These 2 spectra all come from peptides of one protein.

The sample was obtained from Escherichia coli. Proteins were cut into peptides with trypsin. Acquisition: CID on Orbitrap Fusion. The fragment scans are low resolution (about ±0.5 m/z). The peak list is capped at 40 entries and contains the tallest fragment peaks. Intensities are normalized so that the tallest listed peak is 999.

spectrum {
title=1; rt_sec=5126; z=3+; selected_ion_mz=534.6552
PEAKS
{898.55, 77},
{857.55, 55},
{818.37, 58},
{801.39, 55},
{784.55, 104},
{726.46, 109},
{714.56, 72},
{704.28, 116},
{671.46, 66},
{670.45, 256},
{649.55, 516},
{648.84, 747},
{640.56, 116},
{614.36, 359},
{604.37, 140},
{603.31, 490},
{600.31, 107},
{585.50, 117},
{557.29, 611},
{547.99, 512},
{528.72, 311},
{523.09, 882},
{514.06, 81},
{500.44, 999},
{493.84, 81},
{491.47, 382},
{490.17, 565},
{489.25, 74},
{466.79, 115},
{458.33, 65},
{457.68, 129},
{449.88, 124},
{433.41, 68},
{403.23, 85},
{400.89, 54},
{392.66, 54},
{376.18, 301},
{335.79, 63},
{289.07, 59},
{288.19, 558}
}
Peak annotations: 288.19 = y2+ +IR | 403.23 = y3+ +D | 490.17 = y4+ +S | 603.31 = y5+ +L | 704.28 = y6+ +T | 818.37 = y7+ +N | 466.79 = y8++ +N | 523.09 = y9++ +I | 670.45 = b4+ | 784.55 = b5+ +N | 898.55 = b6+ +N | 449.88 = b6++ | 500.44 = b7++ +T | 600.31 = b9++ +LS | 714.56 = b11++ +DI | 801.39 = y7-NH3+ | 400.89 = y7-H2O++ | 457.68 = y8-H2O++ | 491.47 = b7-H2O++ | 547.99 = b8-H2O++ | 648.84 = b10-H2O++ | 557.29 = b3+ or b8++ | 528.72 = p-H2O+++ | 604.37 = y5+ M+1 | 671.46 = b4+ M+1
Peptide: (tmt)-ITIINNTLSDIR, confident, 99%

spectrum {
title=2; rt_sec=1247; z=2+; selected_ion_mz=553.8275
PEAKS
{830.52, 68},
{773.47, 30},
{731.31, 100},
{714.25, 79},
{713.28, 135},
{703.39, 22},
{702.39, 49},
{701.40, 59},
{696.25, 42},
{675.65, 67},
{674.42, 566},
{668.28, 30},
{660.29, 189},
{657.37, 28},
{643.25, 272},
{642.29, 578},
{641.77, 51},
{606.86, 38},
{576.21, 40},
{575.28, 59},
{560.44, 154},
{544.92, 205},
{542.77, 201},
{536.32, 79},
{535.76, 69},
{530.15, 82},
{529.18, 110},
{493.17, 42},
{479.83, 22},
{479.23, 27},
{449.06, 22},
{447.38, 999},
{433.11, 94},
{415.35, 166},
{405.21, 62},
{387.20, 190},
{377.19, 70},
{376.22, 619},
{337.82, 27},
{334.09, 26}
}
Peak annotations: 376.22 = y1+ +K(tmt) | 447.38 = y2+ +A | 560.44 = y3+ +L | 674.42 = y4+ +N | 337.82 = y4++ | 773.47 = y5+ +V | 387.20 = y5++ | 830.52 = y6+ +G | 334.09 = b3+ +EFG | 433.11 = b4+ +V | 660.29 = b6+ +NL | 731.31 = b7+ +A | 657.37 = y4-NH3+ | 529.18 = b5-H2O+ | 642.29 = b6-H2O+ | 713.28 = b7-H2O+ | 405.21 = a4+ | 544.92 = p-H2O++ | 377.19 = y1+ M+1
Peptide: EFGVNLAK(tmt), confident, 99%

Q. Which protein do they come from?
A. Dihydrolipoyllysine-residue acetyltransferase component of pyruvate dehydrogenase complex (aceF, P06959).

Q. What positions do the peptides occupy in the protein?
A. EFGVNLAK (339-346), ITIINNTLSDIR (615-626).

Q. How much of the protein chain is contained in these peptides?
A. 3% of the protein: 20 of 630 residues.